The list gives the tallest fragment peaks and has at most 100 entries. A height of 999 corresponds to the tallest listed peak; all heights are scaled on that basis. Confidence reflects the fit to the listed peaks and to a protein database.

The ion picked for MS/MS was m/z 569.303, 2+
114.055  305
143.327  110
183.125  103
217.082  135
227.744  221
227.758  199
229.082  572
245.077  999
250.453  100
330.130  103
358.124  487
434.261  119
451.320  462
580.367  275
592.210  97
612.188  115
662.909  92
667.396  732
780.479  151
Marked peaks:
y1 +K[+304.2071]: 451.320
y2 +E: 580.367
y3 +S: 667.396
y4 +L: 780.479
b1 +[+42.0106]-A: 114.055
b2 +D: 229.082
b3 +E: 358.124
a3: 330.130
internal-SE: 217.082
internal-DE: 245.077
Candidates, best first:
- [+42.0106]-ADELSEK[+304.2071] | 99%
Modifications: acetylation on the N-terminus and a TMTpro tag on K7
Calculated monoisotopic mass: 1136.5886 Da
Share of listed intensity explained: 79%
Bond coverage: 6 of 6
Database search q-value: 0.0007
Species: Homo sapiens
Neutral mass: 1136.591 Da
Order not shown by the fragments: none

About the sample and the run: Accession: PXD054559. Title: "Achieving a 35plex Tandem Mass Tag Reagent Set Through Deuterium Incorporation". Taxonomy: Homo sapiens. Sample details: material: cells. Digestion was done with trypsin. The spectra were recorded with HCD fragmentation.